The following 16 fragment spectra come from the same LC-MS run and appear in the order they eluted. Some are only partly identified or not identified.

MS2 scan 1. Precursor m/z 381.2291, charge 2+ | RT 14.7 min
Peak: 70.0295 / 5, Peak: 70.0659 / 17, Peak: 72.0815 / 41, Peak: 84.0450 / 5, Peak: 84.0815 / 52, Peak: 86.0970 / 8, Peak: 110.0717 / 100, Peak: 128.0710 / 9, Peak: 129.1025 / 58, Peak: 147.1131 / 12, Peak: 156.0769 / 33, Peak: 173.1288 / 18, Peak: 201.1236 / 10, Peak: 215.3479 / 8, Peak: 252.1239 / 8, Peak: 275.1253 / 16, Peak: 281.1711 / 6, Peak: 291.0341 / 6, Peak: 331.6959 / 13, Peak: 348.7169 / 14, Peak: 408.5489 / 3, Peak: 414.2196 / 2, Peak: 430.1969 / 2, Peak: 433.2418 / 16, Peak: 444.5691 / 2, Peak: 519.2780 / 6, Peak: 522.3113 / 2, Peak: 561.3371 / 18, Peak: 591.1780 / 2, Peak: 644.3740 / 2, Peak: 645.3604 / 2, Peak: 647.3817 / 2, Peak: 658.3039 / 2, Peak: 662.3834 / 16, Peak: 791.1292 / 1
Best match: VTKSAQK
Estimated probability: 80%
Runners-up: none in contention
Fragment ions: immonium V (72.0815); immonium Q-NH3 (84.0450); immonium K-NH3 (84.0815); y(1)-H2O (129.1025); y(1) (147.1131); a(2) (173.1288); b(2) (201.1236); y(5)++ (281.1711); y(6)++ (331.6959); y(4) (433.2418); y(5) (561.3371); y(6)-H2O (644.3740); y(6)-NH3 (645.3604); y(6) (662.3834)

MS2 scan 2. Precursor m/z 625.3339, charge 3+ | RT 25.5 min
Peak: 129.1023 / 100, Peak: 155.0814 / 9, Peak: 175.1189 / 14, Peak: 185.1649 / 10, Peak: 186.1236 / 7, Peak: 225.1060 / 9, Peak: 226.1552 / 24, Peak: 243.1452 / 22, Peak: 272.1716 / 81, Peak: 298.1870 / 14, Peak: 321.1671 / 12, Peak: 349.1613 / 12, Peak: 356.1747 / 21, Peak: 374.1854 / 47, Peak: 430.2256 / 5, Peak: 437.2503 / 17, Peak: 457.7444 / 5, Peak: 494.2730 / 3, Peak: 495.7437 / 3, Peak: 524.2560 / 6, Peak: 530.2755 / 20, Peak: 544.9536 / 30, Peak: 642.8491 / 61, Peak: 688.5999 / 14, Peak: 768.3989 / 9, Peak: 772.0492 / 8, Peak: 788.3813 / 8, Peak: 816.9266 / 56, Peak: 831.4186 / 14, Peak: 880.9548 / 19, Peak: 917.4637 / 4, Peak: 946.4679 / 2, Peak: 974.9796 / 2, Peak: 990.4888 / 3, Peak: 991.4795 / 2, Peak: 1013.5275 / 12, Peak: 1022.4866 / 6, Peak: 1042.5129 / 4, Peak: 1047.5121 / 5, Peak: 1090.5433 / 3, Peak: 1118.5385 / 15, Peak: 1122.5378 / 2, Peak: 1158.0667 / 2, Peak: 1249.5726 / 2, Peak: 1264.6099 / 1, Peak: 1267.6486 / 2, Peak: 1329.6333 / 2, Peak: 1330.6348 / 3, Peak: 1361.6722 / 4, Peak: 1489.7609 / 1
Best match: no peptide assigned

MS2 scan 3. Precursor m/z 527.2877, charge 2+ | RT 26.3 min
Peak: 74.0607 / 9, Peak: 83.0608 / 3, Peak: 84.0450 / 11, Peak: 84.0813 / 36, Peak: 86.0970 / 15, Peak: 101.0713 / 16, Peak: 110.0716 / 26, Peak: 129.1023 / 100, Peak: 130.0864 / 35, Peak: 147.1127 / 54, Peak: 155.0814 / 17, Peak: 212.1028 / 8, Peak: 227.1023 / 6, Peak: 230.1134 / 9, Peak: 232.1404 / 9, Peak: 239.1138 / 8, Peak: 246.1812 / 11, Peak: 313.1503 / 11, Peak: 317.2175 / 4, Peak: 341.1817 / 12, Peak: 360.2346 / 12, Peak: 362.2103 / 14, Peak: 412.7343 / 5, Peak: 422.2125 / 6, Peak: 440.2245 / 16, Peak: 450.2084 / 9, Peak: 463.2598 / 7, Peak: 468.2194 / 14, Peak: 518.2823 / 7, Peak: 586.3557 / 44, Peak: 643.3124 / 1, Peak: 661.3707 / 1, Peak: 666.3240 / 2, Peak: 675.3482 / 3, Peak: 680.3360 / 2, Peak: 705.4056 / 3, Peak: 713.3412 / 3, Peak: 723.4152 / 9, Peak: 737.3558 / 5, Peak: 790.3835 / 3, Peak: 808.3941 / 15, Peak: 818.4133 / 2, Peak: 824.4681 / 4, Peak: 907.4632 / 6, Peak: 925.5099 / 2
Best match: [Acetyl]-PSAGERPAVK
Estimated probability: 60%
Runners-up: none in contention
Fragment ions: immonium E-H2O (84.0450); immonium K-NH3 (84.0813); y(1)-H2O (129.1023); y(1)-NH3 (130.0864); y(1) (147.1127); b(2) (227.1023); y(2) (246.1812); y(3) (317.2175); internal GERP (440.2245); p-H2O++ (518.2823); b(7) (737.3558); b(8)-H2O (790.3835); b(8) (808.3941); b(9) (907.4632)

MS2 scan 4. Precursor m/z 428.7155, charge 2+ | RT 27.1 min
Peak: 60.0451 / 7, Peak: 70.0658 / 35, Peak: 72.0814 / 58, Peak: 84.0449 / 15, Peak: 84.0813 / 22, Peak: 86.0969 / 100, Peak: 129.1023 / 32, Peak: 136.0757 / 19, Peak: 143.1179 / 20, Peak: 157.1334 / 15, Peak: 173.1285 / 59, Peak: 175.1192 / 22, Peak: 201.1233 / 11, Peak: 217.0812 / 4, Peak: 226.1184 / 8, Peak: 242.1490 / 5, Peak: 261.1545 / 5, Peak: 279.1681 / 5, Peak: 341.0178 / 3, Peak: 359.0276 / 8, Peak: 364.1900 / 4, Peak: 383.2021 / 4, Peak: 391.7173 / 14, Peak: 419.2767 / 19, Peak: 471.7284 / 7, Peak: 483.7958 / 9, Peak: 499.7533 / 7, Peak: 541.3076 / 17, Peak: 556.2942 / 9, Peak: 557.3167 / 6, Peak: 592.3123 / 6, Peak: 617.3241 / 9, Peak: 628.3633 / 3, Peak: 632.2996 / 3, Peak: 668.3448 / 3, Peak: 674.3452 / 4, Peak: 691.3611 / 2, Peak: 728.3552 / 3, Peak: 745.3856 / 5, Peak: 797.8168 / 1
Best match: none found

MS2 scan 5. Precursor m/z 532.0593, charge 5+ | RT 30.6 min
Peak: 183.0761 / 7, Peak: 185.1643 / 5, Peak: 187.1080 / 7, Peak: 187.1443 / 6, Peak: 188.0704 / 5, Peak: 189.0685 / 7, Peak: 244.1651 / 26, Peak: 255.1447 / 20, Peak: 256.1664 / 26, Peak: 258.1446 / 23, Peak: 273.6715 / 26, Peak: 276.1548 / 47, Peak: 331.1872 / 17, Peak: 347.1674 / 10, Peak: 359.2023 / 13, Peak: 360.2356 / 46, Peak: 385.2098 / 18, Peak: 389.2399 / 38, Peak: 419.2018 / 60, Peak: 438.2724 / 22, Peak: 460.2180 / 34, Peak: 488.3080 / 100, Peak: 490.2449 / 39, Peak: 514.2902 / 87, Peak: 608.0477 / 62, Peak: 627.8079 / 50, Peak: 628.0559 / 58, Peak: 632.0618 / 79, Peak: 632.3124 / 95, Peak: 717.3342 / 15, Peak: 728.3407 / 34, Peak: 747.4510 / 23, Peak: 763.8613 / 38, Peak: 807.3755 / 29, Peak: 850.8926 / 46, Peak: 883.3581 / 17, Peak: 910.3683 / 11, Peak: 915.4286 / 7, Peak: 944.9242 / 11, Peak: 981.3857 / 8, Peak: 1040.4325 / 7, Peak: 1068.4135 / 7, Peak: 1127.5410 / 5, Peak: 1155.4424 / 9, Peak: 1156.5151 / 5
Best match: no reliable match

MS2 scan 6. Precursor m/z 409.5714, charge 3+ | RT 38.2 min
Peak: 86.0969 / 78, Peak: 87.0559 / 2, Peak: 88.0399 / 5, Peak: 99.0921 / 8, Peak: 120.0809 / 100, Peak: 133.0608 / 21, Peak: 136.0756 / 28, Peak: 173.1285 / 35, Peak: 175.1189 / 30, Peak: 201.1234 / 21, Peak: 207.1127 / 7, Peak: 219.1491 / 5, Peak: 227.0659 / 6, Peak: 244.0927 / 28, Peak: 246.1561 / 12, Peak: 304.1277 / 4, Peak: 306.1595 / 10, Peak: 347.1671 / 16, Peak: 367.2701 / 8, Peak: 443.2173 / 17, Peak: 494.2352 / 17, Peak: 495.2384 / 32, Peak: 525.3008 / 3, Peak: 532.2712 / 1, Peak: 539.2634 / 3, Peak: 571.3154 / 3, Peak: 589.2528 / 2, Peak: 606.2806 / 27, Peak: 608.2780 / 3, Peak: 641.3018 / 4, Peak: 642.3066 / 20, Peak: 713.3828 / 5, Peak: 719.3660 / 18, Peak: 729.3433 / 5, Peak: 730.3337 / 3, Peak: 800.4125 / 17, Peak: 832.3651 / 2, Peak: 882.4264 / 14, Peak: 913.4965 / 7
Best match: no peptide assigned

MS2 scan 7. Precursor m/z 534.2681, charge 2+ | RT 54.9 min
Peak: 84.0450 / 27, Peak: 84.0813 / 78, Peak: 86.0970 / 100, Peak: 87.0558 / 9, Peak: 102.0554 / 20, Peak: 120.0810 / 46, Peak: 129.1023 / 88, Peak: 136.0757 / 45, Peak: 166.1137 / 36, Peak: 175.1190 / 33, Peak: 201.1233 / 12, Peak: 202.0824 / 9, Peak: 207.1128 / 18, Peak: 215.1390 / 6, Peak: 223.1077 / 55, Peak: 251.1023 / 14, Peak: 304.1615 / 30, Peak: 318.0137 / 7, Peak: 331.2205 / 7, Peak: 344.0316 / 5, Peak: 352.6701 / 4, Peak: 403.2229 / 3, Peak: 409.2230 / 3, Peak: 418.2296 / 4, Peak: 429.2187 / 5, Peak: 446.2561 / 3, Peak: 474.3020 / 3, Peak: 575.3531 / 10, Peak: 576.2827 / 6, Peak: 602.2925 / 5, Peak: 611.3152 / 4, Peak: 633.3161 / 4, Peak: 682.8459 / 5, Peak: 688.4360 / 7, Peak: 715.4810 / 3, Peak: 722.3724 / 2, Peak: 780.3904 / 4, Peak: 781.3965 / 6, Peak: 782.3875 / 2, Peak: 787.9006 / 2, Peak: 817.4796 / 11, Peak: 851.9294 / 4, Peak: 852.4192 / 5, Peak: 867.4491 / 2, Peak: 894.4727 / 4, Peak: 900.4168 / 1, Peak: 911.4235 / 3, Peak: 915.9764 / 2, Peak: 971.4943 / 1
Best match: unassigned

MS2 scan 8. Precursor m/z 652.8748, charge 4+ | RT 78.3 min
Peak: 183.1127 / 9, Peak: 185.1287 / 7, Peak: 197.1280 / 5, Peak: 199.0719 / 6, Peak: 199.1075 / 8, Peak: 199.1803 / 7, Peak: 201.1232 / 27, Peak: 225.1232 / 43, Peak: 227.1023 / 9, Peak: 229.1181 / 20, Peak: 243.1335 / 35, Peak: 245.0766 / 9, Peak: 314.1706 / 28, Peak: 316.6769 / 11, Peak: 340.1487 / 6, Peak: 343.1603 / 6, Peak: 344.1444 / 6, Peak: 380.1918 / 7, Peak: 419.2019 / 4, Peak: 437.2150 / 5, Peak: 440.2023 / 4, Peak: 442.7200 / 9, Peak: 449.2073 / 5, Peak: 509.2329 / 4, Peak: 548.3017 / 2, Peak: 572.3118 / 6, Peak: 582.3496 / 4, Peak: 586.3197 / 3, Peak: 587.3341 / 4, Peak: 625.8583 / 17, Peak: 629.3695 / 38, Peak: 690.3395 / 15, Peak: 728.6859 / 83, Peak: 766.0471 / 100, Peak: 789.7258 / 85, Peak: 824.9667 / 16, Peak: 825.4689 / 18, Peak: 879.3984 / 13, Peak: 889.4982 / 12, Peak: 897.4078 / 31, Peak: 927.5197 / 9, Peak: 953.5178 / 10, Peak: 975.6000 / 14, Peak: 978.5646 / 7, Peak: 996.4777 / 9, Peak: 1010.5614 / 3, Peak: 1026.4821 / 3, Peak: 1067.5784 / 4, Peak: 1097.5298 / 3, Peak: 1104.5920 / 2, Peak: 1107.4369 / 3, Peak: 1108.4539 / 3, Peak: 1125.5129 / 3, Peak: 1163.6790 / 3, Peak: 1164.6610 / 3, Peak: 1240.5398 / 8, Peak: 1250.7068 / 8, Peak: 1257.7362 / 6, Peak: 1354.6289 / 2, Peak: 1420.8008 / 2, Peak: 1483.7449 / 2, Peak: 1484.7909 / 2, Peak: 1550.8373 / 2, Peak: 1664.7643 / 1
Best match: ILIMDVIEVVPEPGQPLTKNKFK
Estimated probability: 25%
Runners-up: none in contention
Fragment ions: a(2) (199.1803); b(5) (586.3197); y(11)++ (629.3695); b(8) (927.5197); y(8) (975.6000); y(11) (1257.7362)

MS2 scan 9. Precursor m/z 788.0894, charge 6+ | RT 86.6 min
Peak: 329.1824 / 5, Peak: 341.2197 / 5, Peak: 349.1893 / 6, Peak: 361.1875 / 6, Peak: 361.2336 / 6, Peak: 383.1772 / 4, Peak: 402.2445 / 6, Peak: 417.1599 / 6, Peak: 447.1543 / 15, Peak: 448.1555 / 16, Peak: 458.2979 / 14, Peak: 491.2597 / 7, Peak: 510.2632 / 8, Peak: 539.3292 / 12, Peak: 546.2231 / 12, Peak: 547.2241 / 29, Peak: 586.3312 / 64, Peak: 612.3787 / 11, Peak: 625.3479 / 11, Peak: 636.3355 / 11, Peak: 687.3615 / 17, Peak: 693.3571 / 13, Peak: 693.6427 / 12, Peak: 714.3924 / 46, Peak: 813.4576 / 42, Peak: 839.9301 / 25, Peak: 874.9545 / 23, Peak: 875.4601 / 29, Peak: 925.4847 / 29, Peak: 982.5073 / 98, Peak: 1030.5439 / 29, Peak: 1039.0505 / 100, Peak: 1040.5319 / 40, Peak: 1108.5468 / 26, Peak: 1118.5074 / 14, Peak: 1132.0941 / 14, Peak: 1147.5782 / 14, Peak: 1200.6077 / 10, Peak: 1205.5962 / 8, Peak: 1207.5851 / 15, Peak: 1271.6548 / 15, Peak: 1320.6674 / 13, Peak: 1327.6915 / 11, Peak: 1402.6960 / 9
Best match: no peptide assigned

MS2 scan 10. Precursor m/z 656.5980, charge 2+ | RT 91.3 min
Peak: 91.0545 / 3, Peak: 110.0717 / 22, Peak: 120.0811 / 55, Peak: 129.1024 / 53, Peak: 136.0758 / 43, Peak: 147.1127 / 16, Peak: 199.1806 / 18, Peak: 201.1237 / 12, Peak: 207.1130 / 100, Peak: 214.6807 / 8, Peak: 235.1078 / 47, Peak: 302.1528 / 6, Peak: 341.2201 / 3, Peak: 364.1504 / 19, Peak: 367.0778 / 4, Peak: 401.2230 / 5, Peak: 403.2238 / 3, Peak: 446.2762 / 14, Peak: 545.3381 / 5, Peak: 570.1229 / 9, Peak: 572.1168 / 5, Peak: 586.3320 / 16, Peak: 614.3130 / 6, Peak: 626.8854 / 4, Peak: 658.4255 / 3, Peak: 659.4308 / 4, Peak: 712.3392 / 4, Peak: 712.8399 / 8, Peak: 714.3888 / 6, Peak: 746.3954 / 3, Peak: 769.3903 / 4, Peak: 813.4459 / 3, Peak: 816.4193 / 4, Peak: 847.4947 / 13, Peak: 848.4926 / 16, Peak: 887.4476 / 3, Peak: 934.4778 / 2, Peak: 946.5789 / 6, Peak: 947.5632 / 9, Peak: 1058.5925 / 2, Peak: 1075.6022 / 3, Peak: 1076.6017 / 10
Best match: unidentified

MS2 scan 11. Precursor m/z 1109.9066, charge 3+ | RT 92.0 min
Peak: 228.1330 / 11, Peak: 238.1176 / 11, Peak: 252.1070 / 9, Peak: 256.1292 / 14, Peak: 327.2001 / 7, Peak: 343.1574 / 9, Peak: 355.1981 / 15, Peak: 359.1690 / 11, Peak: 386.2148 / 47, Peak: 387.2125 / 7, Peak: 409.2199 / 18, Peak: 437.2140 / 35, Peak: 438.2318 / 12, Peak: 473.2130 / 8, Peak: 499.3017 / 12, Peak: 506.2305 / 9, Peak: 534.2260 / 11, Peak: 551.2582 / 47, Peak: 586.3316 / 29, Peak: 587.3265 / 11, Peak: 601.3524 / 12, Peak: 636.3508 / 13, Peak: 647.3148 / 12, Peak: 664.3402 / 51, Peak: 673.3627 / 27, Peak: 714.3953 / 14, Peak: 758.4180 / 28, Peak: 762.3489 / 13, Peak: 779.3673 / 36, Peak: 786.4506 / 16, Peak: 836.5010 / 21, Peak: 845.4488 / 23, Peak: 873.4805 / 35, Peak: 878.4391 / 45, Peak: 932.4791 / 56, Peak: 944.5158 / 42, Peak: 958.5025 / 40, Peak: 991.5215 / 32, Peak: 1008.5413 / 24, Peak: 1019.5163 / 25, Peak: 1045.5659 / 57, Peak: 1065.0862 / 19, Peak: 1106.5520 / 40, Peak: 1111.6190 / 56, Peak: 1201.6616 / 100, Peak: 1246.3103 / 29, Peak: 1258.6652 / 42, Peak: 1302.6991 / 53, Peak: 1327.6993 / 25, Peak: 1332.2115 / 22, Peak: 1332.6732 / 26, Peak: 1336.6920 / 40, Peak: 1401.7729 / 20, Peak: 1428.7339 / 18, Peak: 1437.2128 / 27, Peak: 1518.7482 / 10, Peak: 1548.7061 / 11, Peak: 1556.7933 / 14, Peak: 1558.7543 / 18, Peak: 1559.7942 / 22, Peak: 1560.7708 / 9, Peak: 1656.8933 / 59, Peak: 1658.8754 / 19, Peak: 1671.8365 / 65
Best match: GFLTSNDTHLINSSALPSAVTSGLASLSSLPNR
Estimated probability: 90%
Runners-up: none in contention
Intensity explained: 33%; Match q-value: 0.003
Fragment ions: internal PSA-H2O (238.1176); internal PSA (256.1292); internal PSAV (355.1981); y(3) (386.2148); y(4) (499.3017); y(5) (586.3316); y(6) (673.3627); y(7) (786.4506); y(8) (873.4805); y(9) (944.5158); y(12) (1201.6616); y(13) (1302.6991); y(14) (1401.7729); b(15) (1558.7543); y(17) (1656.8933); b(16) (1671.8365)

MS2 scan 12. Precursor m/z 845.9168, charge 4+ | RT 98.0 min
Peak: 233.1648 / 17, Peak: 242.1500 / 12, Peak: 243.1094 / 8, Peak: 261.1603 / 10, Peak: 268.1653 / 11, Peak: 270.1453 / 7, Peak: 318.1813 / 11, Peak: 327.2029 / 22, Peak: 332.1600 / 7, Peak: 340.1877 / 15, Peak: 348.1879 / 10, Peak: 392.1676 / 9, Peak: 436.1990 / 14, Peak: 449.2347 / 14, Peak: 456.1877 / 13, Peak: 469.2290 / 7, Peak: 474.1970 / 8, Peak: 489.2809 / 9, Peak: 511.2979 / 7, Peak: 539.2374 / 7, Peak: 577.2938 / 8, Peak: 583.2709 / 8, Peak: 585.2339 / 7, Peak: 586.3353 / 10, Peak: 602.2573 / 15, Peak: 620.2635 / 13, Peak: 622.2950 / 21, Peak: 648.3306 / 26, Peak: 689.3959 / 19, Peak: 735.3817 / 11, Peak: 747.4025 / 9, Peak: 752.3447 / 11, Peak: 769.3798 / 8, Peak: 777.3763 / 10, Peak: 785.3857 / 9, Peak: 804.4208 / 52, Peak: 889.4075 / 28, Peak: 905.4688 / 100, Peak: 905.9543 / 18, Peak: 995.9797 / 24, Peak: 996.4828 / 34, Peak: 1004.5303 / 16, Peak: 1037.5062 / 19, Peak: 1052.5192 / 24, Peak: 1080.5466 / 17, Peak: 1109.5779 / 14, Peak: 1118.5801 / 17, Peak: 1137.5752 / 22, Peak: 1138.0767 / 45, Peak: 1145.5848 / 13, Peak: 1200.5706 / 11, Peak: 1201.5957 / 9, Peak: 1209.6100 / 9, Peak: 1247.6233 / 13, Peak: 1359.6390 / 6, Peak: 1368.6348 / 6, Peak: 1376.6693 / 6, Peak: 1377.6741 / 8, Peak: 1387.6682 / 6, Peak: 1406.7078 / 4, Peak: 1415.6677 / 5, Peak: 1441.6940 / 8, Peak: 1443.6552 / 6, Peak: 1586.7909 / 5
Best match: unidentified
A peptide near this m/z would explain some peaks: M[Oxidation]LMFVNISPLEENVSESLNSLR, charge 3, m/z 846.76; its peaks: b(3) (392.1676); y(4) (489.2809); b(4) (539.2374); y(6) (689.3959); b(6) (752.3447); y(8) (905.4688); y(9) (1004.5303); y(10) (1118.5801); y(11) (1247.6233); y(12) (1376.6693)

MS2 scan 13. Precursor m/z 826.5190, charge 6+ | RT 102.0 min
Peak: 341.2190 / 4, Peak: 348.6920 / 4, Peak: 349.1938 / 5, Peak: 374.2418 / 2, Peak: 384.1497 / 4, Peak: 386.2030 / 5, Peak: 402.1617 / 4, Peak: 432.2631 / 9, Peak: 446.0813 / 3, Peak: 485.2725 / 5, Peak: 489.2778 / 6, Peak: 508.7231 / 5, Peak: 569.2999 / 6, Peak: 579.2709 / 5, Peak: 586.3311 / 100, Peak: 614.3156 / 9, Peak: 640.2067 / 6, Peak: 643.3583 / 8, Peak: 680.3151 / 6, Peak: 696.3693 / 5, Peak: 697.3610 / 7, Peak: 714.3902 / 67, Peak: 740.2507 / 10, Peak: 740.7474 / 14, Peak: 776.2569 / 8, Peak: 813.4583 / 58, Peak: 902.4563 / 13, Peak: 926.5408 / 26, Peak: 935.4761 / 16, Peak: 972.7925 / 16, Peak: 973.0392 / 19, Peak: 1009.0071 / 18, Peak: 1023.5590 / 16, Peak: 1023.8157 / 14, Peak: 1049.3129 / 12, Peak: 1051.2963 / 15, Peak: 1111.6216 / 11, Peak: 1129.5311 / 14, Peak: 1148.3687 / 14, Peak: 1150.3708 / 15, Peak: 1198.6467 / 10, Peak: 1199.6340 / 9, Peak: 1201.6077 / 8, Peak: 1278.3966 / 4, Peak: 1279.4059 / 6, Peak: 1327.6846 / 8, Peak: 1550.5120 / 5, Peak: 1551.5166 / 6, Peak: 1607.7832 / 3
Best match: unassigned

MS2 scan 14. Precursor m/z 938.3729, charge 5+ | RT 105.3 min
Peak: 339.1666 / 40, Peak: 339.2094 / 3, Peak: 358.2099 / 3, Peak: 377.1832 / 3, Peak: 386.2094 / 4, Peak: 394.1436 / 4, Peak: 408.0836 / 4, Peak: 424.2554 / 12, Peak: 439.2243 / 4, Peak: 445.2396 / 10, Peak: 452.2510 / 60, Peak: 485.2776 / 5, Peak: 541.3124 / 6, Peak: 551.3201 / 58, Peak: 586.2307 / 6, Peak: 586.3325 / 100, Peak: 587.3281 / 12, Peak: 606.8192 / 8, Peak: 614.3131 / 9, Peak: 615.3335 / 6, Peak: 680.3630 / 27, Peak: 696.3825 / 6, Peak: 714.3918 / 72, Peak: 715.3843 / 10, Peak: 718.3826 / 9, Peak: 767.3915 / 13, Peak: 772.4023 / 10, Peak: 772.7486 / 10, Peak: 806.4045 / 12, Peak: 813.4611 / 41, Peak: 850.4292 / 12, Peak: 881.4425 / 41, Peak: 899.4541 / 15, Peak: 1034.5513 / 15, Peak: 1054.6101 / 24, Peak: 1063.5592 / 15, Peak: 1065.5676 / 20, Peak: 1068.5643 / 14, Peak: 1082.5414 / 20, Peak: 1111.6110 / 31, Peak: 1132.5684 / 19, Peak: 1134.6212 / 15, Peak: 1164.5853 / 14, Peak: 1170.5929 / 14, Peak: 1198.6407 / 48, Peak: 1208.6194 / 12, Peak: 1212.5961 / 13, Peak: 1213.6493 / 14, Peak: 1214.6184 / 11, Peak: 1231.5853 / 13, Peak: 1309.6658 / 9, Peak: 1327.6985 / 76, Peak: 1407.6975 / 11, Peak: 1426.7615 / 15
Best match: unassigned

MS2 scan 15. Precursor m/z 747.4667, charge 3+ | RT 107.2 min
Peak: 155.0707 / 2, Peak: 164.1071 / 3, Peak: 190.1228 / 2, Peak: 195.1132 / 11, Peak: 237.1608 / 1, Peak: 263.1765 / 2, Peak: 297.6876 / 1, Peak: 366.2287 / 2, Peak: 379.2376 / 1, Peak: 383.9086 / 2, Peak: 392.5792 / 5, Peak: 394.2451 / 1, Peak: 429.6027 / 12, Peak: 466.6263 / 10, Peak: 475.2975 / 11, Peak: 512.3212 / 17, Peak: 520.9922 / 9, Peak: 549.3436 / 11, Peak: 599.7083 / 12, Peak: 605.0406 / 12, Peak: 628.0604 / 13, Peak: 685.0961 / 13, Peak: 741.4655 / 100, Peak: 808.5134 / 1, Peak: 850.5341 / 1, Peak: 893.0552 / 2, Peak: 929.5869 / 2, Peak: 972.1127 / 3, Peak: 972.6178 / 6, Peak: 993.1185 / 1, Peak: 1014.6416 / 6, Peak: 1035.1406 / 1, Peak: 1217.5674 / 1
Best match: no peptide assigned

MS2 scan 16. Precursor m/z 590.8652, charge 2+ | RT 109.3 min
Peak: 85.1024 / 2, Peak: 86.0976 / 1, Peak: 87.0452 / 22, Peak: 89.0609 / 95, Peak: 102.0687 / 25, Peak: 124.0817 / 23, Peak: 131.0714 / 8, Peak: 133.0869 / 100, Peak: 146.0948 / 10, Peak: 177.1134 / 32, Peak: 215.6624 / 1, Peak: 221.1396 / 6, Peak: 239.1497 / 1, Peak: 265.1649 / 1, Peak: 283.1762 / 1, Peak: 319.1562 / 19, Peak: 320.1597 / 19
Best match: unidentified

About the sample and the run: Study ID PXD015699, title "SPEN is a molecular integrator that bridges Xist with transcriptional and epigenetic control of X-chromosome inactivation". Sample organism: Mus musculus. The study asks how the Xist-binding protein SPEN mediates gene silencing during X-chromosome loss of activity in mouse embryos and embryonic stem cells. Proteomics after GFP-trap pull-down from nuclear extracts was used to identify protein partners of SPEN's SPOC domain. Sample details: material: nuclear extract; extract: GFP-trap immunoprecipitate. Proteolytic enzyme: trypsin. Mass spectrometer Q Exactive HF-X, fragmentation HCD.